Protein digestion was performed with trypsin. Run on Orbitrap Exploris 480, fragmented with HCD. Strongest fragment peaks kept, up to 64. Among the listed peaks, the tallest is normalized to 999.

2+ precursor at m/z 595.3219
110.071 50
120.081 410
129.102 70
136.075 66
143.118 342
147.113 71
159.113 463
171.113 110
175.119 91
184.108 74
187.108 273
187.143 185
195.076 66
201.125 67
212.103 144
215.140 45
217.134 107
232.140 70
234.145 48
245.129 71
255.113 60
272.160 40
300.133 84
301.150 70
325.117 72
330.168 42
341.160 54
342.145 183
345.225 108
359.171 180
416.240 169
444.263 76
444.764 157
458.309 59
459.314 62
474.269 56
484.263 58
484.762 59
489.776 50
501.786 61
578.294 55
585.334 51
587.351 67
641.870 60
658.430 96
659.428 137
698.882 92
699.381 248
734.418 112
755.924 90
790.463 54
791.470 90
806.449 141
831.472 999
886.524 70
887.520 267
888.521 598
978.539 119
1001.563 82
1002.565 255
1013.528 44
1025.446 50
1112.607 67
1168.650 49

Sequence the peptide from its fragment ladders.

The neutral mass is 1188.629 Da for the 2+ precursor at m/z 595.3219.

Here is the y series, read from the C-terminus and starting from water plus a proton (19.018):
y1 175.119: +156.101 = R
y3 345.225: +170.106 = a mass that would fit A + V, or G + L/I
y4 474.269: +129.044 = E
y5 587.351: +113.082 = L/I
y6 734.418: +147.067 = F
y7 831.472: +97.054 = P
y8 978.539: +147.067 = F
The last y ion falls 211.10 short of MH+, which corresponds to a mass that would fit N + P

Stepping through the b ions from the N-terminus, beginning from a proton (1.007):
b2 212.103: +211.096 = a mass that would fit N + P
b3 359.171: +147.068 = F

Reading, N- to C-terminus: (211.096 Da)FPFLE(170.106 Da)R (unresolved stretches are given as masses). Leu and Ile weigh the same, so both are written L.

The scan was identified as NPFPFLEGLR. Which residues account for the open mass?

211.096 Da is NP, whose residues add up to 211.096.
170.106 Da is GL, whose residues add up to 170.106.
The peptide's calculated mass is 1188.629 Da.

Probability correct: 0.99
Peak labels:
* 831.472 = y7
* 120.081 = F immonium
* 342.145 = b3-17
* 359.171 = b3
* 416.240 = y7^2
* 212.103 = b2
* 978.539 = y8
* 734.418 = y6
* 345.225 = y3
* 175.119 = y1
* 184.108 = a2
* 587.351 = y5
* 195.076 = b2-17
* 474.269 = y4
* 341.160 = b3-18
* 489.776 = y8^2